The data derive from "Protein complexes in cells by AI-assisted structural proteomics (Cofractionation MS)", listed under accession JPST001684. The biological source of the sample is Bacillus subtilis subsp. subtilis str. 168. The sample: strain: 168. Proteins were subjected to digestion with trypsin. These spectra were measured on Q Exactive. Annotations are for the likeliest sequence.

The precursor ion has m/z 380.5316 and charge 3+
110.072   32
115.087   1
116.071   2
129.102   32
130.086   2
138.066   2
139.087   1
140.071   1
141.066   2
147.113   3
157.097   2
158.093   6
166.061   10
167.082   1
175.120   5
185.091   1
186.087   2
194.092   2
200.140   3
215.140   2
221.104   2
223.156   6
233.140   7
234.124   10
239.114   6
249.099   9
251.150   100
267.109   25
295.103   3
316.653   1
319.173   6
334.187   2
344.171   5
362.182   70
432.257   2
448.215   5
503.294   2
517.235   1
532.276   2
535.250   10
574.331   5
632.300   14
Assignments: 175.12 [y1], 319.17 [y3], 448.22 [y4], 535.25 [y5], 632.30 [y6], 316.65 [y6++], 267.11 [b2], 158.09 [y1-NH3], 517.24 [y5-H2O], 249.10 [b2-H2O], 362.18 [b3-H2O], 239.11 [a2], 157.10 [PS-CO internal], 167.08 [PS-H2O internal], 185.09 [PS internal], 110.07 [immonium H]
Peptide call: HELKPSEGSR
Reliability: confident
Modifications: none | Monoisotopic mass: 1138.5731 Da | Specificity: one end was not made by the enzyme | Order not fixed by the main ion series: H1-E2, L3-K4, G8-S9